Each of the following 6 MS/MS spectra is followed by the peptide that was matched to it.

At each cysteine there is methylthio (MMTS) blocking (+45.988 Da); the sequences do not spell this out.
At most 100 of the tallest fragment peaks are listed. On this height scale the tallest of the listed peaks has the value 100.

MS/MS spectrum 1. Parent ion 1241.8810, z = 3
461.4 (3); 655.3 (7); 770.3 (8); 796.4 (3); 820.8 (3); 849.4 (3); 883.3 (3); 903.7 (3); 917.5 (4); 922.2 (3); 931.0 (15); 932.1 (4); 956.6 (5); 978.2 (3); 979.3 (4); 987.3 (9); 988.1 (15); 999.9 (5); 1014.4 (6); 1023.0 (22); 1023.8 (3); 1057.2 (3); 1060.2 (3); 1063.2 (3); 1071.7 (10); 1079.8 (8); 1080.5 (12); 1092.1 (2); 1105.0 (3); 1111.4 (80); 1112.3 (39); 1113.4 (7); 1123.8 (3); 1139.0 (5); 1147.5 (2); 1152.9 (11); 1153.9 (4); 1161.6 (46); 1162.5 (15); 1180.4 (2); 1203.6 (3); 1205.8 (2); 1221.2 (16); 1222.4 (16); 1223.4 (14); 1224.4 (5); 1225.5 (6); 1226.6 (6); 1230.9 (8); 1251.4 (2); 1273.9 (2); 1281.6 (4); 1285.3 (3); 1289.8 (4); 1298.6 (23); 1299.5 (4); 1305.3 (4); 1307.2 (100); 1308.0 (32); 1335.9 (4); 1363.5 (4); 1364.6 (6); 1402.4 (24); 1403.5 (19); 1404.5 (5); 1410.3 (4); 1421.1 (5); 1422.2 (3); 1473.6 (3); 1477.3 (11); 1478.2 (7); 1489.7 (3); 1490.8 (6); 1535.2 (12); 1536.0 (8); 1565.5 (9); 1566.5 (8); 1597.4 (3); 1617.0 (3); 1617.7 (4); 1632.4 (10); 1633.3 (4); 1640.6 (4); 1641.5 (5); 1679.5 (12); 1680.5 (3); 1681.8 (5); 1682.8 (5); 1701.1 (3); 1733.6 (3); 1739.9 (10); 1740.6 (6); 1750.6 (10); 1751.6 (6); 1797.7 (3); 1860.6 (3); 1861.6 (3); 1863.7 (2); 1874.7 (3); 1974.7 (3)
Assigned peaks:
m/z 770.3: y6
m/z 883.3: y7
m/z 1111.4: y9
m/z 1402.4: y11
m/z 1565.5: y12
m/z 1679.5: y13
m/z 1750.6: y14
m/z 1863.7: y15
m/z 1123.8: y18 2+
m/z 1632.4: y27 2+
m/z 1363.5: b11
m/z 1640.6: b13
m/z 1860.6: b15
m/z 931.0: b15 2+
m/z 987.3: b16 2+
m/z 1023.0: b17 2+
m/z 1079.8: b18 2+
m/z 1161.6: b19 2+
m/z 1307.2: b21 2+
m/z 1421.1: b23 2+
m/z 1739.9: b28 2+
m/z 1152.9: b19-NH3 2+ or b19-H2O 2+
m/z 1477.3: b24 2+ or b12
m/z 1535.2: y25 2+ or b25 2+
m/z 1112.3: y9 13C
m/z 1403.5: y11 13C
m/z 1566.5: y12 13C
m/z 1641.5: b13 13C
m/z 1751.6: y14 13C
m/z 1861.6: b15 13C
Ranking:
#1 WHHPPTSIYEDNYGYLANYYQPMLDYMDAR, probability 99%
Modified residues: none | Elemental formula: C171H231N41O50S2 | Monoisotopic mass: 3722.6235 Da | Matched intensity: 56% | Species: Bemisia tabaci | Precursor neutral mass: 3722.621 Da

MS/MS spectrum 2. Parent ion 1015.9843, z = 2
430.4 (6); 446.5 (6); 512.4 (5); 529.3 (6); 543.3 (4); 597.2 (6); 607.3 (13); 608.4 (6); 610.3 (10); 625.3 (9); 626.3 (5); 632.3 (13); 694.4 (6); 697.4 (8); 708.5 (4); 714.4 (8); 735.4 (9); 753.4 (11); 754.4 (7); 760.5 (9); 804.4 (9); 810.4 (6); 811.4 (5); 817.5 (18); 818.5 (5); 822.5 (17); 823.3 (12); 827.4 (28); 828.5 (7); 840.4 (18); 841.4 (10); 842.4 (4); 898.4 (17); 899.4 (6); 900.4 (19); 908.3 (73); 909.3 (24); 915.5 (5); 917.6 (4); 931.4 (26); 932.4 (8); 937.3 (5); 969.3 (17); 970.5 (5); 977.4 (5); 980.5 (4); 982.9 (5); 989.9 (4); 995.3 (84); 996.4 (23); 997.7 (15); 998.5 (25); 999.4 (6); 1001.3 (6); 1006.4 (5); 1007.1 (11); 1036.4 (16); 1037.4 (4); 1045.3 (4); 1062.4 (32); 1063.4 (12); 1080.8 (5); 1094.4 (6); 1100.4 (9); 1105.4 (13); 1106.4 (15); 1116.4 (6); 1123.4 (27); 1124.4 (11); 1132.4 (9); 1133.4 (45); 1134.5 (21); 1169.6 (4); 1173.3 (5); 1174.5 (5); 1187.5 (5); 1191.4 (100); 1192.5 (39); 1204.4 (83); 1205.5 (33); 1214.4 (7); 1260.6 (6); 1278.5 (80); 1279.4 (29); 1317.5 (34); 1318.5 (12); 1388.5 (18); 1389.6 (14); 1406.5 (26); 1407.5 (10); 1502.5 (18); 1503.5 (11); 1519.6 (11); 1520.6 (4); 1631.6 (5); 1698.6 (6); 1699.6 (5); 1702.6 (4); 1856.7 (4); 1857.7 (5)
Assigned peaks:
m/z 610.3: y6
m/z 908.3: y10
m/z 995.3: y11
m/z 1094.4: y12
m/z 1191.4: y13
m/z 1278.5: y14
m/z 1406.5: y15
m/z 1519.6: y16
m/z 760.5: y16 2+
m/z 915.5: y18 2+
m/z 625.3: b6
m/z 753.4: b7
m/z 840.4: b8
m/z 937.3: b9
m/z 1036.4: b10
m/z 1123.4: b11
m/z 1856.7: b20
m/z 977.4: y11-H2O
m/z 1388.5: y15-H2O
m/z 1502.5: y16-NH3
m/z 607.3: b6-H2O
m/z 735.4: b7-H2O
m/z 1105.4: b11-H2O
m/z 1106.4: b11-NH3
m/z 1317.5: b14-NH3
m/z 597.2: a6
m/z 1007.1: precursor-H2O 2+
m/z 608.4: b6-H2O 13C
m/z 626.3: b6 13C
m/z 841.4: b8 13C
m/z 996.4: y11 13C
m/z 1037.4: b10 13C
m/z 1124.4: b11 13C
m/z 1192.5: y13 13C
m/z 1279.4: y14 13C
m/z 1318.5: b14-NH3 13C
m/z 1389.6: y15-H2O 13C
m/z 1407.5: y15 13C
m/z 1503.5: y16-NH3 13C
m/z 1520.6: y16 13C
m/z 1857.7: b20 13C
Ranking:
#1 GGSFYLQSPVSPGGSSGFGSR, probability 99%
Modified residues: none | Elemental formula: C89H131N25O30 | Monoisotopic mass: 2029.9494 Da | Matched intensity: 54% | Species: Bemisia tabaci | Precursor neutral mass: 2029.954 Da

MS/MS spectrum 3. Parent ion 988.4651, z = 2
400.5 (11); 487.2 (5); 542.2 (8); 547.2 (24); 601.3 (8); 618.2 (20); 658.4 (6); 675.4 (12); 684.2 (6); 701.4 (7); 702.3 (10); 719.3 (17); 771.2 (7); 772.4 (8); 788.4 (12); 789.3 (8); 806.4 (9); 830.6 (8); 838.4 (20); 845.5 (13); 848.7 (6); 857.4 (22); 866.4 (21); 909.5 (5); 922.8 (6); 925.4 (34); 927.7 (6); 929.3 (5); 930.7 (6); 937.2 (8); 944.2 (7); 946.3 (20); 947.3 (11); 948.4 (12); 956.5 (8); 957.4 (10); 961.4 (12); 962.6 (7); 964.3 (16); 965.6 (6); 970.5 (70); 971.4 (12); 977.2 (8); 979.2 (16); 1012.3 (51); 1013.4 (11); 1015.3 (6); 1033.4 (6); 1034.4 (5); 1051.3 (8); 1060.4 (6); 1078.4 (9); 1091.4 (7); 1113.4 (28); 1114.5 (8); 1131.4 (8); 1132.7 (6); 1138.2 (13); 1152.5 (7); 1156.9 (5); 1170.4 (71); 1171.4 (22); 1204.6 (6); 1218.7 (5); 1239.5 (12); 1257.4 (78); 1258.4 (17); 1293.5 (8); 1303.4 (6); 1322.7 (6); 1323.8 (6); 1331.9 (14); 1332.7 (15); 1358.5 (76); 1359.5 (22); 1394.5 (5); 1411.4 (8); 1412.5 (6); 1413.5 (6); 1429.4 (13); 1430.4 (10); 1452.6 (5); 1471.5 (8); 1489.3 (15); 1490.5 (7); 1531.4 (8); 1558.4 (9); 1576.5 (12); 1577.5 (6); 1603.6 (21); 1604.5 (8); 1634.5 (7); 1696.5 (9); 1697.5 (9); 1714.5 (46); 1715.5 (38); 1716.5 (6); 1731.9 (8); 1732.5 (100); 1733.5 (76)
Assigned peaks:
m/z 547.2: y5
m/z 838.4: y7
m/z 925.4: y8
m/z 1012.3: y9
m/z 1113.4: y10
m/z 1170.4: y11
m/z 1257.4: y12
m/z 1358.5: y13
m/z 1603.6: y15
m/z 866.4: y16 2+
m/z 922.8: y17 2+
m/z 487.2: b4
m/z 618.2: b5
m/z 964.3: b9
m/z 1051.3: b10
m/z 1138.2: b11
m/z 1429.4: b13
m/z 1576.5: b14
m/z 1732.5: b16
m/z 1152.5: y11-H2O
m/z 1471.5: y14-H2O
m/z 946.3: b9-H2O
m/z 1033.4: b10-H2O
m/z 1411.4: b13-H2O
m/z 1558.4: b14-H2O
m/z 979.2: precursor-H2O 2+
m/z 947.3: b9-H2O 13C
m/z 1013.4: y9 13C
m/z 1114.5: y10 13C
m/z 1171.4: y11 13C
m/z 1258.4: y12 13C
m/z 1359.5: y13 13C
m/z 1430.4: b13 13C
m/z 1577.5: b14 13C
m/z 1604.5: y15 13C
m/z 1733.5: b16 13C
Ranking:
#1 MLQNMTSGTSSYQFGVPK, probability 99%
Modified residues: none | Elemental formula: C85H134N22O28S2 | Monoisotopic mass: 1974.9179 Da | Matched intensity: 57% | Species: Bemisia tabaci | Precursor neutral mass: 1974.916 Da

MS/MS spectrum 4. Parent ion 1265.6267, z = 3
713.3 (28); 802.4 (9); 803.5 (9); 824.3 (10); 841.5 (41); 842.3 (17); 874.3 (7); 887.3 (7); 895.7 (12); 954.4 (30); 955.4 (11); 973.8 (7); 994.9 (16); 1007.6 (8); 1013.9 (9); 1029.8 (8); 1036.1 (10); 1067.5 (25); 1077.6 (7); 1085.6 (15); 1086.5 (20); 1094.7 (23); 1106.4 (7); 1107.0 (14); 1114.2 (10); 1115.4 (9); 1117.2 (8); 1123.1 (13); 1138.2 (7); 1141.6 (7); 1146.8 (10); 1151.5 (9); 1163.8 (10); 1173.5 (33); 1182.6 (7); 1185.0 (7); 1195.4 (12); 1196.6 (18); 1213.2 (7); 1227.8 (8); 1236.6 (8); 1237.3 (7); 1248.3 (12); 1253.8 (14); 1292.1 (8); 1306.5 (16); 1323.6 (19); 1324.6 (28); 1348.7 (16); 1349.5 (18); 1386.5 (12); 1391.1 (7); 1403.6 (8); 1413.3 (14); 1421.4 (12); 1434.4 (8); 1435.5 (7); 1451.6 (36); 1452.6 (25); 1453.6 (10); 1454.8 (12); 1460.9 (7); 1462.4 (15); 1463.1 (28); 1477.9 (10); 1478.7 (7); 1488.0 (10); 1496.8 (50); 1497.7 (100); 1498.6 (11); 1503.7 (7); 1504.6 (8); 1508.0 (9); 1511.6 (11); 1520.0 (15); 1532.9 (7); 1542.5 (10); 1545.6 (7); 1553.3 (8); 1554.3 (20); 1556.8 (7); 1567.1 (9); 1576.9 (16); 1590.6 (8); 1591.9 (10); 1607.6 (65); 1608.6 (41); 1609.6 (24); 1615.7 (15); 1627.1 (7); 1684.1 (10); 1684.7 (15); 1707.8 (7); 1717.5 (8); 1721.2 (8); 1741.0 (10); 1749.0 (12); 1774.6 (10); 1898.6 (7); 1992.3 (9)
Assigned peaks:
m/z 713.3: y5
m/z 841.5: y6
m/z 954.4: y7
m/z 1067.5: y8
m/z 1195.4: y9
m/z 1323.6: y10
m/z 1451.6: y11
m/z 1607.6: y13
m/z 1348.7: y23 2+
m/z 1462.4: y25 2+
m/z 1520.0: y26 2+
m/z 1627.1: y28 2+
m/z 1684.1: y29 2+
m/z 1556.8: b13
m/z 1774.6: b15
m/z 1094.7: b19 2+
m/z 1236.6: b22 2+
m/z 1421.4: b25 2+
m/z 1477.9: b26 2+
m/z 1615.7: b28 2+
m/z 824.3: y6-NH3
m/z 1306.5: y10-NH3
m/z 1036.1: b18-H2O 2+
m/z 1085.6: b19-H2O 2+
m/z 1114.2: b20-H2O 2+
m/z 1227.8: b22-H2O 2+
m/z 1123.1: b20 2+ or y29 3+
m/z 842.3: y6 13C
m/z 955.4: y7 13C
m/z 1452.6: y11 13C
m/z 1608.6: y13 13C
Ranking:
#1 WIENTIDNLGDREFANSLVGVQQQLLQFNNYR, probability 90%
Modified residues: none | Elemental formula: C168H256N48O53 | Monoisotopic mass: 3793.8812 Da | Matched intensity: 40% | Species: Bemisia tabaci | Precursor neutral mass: 3793.858 Da

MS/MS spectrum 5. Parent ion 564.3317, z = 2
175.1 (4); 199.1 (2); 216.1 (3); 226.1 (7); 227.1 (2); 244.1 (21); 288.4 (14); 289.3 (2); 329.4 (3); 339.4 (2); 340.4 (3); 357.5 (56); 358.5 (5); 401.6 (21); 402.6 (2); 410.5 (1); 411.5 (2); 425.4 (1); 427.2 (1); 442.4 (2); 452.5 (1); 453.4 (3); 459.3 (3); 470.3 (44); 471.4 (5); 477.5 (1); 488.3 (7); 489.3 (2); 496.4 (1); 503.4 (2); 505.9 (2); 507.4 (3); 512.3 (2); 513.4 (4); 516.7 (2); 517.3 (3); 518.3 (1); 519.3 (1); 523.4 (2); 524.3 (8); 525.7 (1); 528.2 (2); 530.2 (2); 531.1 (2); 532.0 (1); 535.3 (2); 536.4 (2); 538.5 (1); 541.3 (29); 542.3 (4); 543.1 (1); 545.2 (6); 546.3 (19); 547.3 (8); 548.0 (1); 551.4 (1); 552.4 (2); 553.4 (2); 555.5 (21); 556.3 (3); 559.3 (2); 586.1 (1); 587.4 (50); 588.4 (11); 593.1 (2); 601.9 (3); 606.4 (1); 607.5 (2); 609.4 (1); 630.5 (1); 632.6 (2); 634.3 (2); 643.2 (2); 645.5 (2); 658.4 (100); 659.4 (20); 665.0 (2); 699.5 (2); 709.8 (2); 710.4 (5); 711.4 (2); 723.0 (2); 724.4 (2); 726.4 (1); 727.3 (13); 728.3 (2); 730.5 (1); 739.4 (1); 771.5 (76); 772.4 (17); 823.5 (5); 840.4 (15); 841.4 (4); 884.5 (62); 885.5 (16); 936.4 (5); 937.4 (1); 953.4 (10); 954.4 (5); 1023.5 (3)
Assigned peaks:
m/z 175.1: y1
m/z 288.4: y2
m/z 587.4: y4
m/z 658.4: y5
m/z 771.5: y6
m/z 884.5: y7
m/z 507.4: y8 2+
m/z 244.1: b2
m/z 357.5: b3
m/z 470.3: b4
m/z 541.3: b5
m/z 727.3: b6
m/z 840.4: b7
m/z 953.4: b8
m/z 226.1: b2-H2O
m/z 453.4: b4-NH3
m/z 524.3: b5-NH3
m/z 710.4: b6-NH3
m/z 823.5: b7-NH3
m/z 936.4: b8-NH3
m/z 216.1: a2
m/z 513.4: a5
m/z 555.5: precursor-H2O 2+
m/z 358.5: b3 13C
m/z 471.4: b4 13C
m/z 542.3: b5 13C
m/z 588.4: y4 13C
m/z 659.4: y5 13C
m/z 711.4: b6-NH3 13C
m/z 728.3: b6 13C
m/z 772.4: y6 13C
m/z 841.4: b7 13C
m/z 885.5: y7 13C
m/z 937.4: b8-NH3 13C
m/z 954.4: b8 13C
Ranking:
#1 NELLAWILR, probability 99%
Modified residues: none | Elemental formula: C53H86N14O13 | Monoisotopic mass: 1126.6499 Da | Matched intensity: 79% | Species: Bemisia tabaci | Precursor neutral mass: 1126.649 Da

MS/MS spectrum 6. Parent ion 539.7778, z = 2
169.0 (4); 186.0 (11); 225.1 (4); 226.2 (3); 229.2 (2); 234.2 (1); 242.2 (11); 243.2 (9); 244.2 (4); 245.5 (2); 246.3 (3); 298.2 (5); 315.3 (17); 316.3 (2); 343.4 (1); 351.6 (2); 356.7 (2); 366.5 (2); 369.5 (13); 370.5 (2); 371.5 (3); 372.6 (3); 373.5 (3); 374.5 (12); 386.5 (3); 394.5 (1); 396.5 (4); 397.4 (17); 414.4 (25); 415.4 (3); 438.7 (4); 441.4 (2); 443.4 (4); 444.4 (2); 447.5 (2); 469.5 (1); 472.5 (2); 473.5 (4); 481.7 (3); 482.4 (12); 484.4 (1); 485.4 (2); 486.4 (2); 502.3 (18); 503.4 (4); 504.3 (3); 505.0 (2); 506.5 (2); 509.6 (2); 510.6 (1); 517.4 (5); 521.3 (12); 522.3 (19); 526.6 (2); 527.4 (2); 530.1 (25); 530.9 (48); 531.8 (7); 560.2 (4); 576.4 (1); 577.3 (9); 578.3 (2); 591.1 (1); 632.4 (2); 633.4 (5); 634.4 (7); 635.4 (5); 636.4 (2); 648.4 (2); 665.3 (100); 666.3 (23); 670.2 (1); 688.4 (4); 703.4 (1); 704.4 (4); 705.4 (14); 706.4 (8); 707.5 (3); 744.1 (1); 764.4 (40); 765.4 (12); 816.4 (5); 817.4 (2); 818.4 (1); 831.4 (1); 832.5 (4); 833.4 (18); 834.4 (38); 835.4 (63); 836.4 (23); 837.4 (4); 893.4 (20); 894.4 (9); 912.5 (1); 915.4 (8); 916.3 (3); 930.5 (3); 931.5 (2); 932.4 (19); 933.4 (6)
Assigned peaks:
m/z 246.3: y2
m/z 374.5: y3
m/z 502.3: y4
m/z 665.3: y5
m/z 764.4: y6
m/z 893.4: y7
m/z 186.0: b2
m/z 315.3: b3
m/z 414.4: b4
m/z 577.3: b5
m/z 705.4: b6
m/z 833.4: b7
m/z 932.4: b8
m/z 169.0: b2-NH3
m/z 298.2: b3-NH3
m/z 560.2: b5-NH3
m/z 688.4: b6-NH3
m/z 816.4: b7-NH3
m/z 915.4: b8-NH3
m/z 530.9: precursor-H2O 2+
m/z 415.4: b4 13C
m/z 503.4: y4 13C
m/z 578.3: b5 13C
m/z 666.3: y5 13C
m/z 706.4: b6 13C
m/z 765.4: y6 13C
m/z 817.4: b7-NH3 13C
m/z 894.4: y7 13C
m/z 916.3: b8-NH3 13C
m/z 933.4: b8 13C
Ranking:
#1 ANEVYQQVK, probability 99%
Modified residues: none | Elemental formula: C47H75N13O16 | Monoisotopic mass: 1077.5455 Da | Matched intensity: 53% | Species: Bemisia tabaci | Precursor neutral mass: 1077.541 Da

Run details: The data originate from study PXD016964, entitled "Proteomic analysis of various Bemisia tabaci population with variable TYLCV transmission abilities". The analysed material came from Bemisia tabaci. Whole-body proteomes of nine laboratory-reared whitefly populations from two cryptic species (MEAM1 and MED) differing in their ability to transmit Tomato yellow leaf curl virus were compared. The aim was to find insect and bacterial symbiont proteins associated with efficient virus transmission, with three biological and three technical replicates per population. Recorded for this sample: material: whole adult insects; medium: cotton seedlings. Proteolysis was carried out with trypsin. These spectra were measured on LTQ Orbitrap Velos. Fragment tolerance: 0.5 m/z.